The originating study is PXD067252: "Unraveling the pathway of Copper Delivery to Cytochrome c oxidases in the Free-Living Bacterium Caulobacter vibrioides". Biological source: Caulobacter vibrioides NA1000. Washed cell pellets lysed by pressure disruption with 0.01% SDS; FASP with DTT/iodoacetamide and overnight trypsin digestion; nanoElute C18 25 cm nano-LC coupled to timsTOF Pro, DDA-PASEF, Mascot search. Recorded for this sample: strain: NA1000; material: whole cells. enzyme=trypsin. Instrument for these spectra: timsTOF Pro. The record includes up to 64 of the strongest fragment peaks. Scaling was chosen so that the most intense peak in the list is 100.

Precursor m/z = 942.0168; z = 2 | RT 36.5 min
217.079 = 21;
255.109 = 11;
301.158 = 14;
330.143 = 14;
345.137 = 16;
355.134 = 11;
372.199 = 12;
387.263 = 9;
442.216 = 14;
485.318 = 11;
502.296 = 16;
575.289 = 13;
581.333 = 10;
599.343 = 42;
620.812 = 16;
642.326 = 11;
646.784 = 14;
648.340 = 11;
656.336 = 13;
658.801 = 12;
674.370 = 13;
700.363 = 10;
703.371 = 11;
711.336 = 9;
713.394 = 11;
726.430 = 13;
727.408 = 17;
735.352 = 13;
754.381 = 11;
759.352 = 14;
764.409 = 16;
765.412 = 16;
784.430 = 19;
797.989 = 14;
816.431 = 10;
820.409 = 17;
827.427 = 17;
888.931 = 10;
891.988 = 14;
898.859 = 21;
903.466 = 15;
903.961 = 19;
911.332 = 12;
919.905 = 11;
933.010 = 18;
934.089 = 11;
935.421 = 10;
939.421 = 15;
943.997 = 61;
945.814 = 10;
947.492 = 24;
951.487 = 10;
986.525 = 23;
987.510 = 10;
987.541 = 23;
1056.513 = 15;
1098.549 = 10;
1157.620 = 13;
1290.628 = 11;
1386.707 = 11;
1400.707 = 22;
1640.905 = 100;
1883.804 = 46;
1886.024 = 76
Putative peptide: LEIKDQGIGINEADLVR [0.99]
Modified residues: none; Calculated mass: 1882.0160 Da; Precursor mass error: +1.6 ppm; Matched intensity: 25%; Species: Caulobacter vibrioides; Measured neutral mass: 1882.019 Da
Ions assigned:
1640.905 y15
599.343 b5
986.525 y9
784.430 b7
933.010 parent-H2O^2
727.408 b6
502.296 y4
764.409 y14^2
700.363 y13^2
581.333 b5-H2O
816.431 y7